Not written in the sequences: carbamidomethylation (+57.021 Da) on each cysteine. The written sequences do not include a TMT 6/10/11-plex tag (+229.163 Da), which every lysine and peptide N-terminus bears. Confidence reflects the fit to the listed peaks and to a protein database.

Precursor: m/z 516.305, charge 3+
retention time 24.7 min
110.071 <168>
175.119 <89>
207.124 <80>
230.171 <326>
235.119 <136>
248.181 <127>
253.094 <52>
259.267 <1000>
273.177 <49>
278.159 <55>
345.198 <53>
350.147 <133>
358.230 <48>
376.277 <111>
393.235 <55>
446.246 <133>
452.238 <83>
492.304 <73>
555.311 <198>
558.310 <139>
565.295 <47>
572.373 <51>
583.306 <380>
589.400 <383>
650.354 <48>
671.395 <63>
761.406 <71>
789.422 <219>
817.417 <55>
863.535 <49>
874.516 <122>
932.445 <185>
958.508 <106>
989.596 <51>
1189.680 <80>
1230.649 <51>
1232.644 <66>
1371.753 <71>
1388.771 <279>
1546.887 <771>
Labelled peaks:
- y3, 589.400
- cleaved tag, 230.171
- b3, 558.310
- b7, 958.508
- y1, 175.119
- y9, 1189.680
- b4, 671.395
- y3-NH3, 572.373
- y7, 989.596
- b1, 358.230
Best match: QAELTADGKR
Match confidence: 0.99
Alternatives: none found
Molecular formula: C60[13C]8H117N17[15N]2O21
Explained intensity: 21%
Bond coverage: 5 of 9
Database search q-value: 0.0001
Species: Bacillus subtilis

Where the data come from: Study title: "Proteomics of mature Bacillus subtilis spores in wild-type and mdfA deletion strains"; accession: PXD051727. Biological source: Bacillus subtilis PY79. The peptides come from proteins digested with trypsin. For these measurements the instrument was Orbitrap Fusion.